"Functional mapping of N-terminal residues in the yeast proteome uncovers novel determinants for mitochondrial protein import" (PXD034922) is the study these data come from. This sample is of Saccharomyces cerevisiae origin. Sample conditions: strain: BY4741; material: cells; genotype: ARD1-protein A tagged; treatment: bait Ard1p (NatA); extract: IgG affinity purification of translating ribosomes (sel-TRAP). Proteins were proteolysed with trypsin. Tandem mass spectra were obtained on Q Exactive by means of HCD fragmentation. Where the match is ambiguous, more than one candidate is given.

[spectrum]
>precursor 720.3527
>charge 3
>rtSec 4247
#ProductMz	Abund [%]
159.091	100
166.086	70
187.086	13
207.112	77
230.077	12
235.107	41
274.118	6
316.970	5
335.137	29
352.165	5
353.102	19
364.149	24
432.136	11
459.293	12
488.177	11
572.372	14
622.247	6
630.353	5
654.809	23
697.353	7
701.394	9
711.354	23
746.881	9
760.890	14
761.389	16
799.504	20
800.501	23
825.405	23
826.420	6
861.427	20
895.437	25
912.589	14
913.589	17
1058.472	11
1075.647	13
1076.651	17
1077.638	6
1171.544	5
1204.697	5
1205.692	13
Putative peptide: NDDSVNGIKDLHLVEASWF (very high)
Modifications: none
Mass error: +1.5 ppm
Explained intensity: 43%
Bond coverage: 9 of 18
From protein: N-terminal acetyltransferase A complex subunit NAT1 (NAT1, P12945)
Protein positions: 481-499
Taxon: Saccharomyces cerevisiae
Peptide ends: one end was not made by the enzyme
Residues the ladder does not order: N1-D2, D3-S4, V5-D10, L11-H12, A16-S17
What each peak is: 159.091 is Imm-W, 166.086 is y1, 230.077 is b2, 274.118 is SW internal, 352.165 is y2, 432.136 is b4, 654.809 is b12^2+, 711.354 is b13^2+, 760.890 is b14^2+, 761.389 is b14^2+ isotope, 825.405 is b15^2+, 895.437 is b17-18^2+, 1058.472 is b10